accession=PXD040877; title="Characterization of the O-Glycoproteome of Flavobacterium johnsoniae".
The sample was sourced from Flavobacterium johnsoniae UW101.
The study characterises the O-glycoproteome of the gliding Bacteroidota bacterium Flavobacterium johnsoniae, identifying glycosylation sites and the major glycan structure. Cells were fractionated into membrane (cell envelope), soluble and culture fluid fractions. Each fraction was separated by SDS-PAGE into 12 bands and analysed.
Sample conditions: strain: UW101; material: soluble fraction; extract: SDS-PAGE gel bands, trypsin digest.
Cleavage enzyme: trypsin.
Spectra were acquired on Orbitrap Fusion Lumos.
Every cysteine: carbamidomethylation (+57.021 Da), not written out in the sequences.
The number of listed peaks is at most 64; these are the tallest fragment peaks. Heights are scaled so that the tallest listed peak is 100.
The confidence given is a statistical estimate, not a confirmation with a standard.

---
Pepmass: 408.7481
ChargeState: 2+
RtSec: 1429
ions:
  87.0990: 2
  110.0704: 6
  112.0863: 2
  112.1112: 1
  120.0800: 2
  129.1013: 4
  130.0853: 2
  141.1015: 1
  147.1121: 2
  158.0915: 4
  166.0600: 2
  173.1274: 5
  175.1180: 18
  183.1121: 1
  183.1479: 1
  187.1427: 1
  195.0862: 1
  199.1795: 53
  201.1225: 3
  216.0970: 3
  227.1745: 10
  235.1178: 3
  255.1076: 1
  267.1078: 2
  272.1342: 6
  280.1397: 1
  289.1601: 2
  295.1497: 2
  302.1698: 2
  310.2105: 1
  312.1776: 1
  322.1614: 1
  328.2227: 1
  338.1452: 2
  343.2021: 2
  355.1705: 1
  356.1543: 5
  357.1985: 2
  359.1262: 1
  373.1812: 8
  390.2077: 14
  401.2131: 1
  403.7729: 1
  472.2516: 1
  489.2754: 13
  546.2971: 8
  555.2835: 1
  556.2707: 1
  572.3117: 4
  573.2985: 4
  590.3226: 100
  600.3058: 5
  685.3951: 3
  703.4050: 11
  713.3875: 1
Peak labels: 175.1180 (y(1)), 289.1601 (y(2)), 390.2077 (y(3)), 489.2754 (y(4)), 590.3226 (y(5)), 703.4050 (y(6)), 227.1745 (b(2)), 328.2227 (b(3)), 158.0915 (y(1)-NH3), 272.1342 (y(2)-NH3), 373.1812 (y(3)-NH3), 472.2516 (y(4)-NH3), 572.3117 (y(5)-H2O), 573.2985 (y(5)-NH3), 685.3951 (y(6)-H2O), 343.2021 (y(6)-H2O²⁺), 310.2105 (b(3)-H2O), 199.1795 (a(2)), 173.1274 (int TV-CO), 183.1121 (int TV-H2O), 201.1225 (int TV), 216.0970 (int TN), 302.1698 (int TVT), 112.0863 (imm. R-NH3)
Candidate sequences:
1. LITVTNR	secure
PTMs: none
Formula: C35H65N11O11
Precursor mass error: -5.9 ppm
Cleavages seen: 6 of 6
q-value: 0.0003
Taxon: Flavobacterium johnsoniae
Precursor neutral mass: 815.482 Da
Residues whose order the peaks leave open: none